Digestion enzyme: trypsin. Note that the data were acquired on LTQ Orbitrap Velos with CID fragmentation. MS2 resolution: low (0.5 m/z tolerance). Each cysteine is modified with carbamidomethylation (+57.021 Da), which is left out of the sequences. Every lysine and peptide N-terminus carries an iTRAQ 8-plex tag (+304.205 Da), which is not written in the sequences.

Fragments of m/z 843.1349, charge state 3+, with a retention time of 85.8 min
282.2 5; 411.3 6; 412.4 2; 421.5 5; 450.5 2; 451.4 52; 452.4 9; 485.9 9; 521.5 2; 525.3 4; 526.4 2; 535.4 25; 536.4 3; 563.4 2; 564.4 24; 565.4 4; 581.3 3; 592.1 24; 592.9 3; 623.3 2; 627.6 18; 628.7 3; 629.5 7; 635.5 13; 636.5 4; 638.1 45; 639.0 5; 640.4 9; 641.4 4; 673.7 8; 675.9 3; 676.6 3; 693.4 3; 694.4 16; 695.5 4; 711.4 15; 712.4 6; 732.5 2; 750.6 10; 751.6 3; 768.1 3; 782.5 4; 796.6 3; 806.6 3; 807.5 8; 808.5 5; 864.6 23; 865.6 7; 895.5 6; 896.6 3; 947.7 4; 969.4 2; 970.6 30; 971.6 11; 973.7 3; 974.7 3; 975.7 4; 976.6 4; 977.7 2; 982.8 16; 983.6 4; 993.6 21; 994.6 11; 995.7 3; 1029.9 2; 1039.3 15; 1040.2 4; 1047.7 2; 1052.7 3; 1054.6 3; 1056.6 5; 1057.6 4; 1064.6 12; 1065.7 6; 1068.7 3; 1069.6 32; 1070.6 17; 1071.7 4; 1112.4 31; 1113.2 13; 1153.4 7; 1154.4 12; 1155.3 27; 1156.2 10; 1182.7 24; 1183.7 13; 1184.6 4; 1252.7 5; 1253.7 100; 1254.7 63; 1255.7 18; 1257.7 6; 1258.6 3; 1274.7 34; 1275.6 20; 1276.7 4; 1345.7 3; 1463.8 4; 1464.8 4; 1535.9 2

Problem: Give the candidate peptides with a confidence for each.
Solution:
#1 EM(+15.99)IFEVLAPLAENDAIK - 99%

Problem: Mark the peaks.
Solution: 451.4 y1, 452.4 y1 isotope, 485.9 b5++, 535.4 b6++, 563.4 b2-H2O, 564.4 y2, 565.4 y2 isotope, 581.3 b2, 592.1 b7++, 627.6 b8++, 635.5 y3, 636.5 y3 isotope, 638.1 y9++, 673.7 y10++, 694.4 b3, 695.5 b3 isotope, 750.6 y4, 751.6 y4 isotope, 768.1 b11++, 864.6 y5, 865.6 y5 isotope, 970.6 b5, 971.6 b5 isotope, 975.7 y6-H2O, 982.8 b15++, 993.6 y6, 994.6 y6 isotope, 1039.3 b16++ or y16-NH3++, 1064.6 y7, 1065.7 y7 isotope, 1069.6 b6, 1070.6 b6 isotope, 1182.7 b7, 1183.7 b7 isotope, 1253.7 b8, 1254.7 b8 isotope, 1274.7 y9, 1275.6 y9 isotope, 1345.7 y10, 1463.8 b10, 1464.8 b10 isotope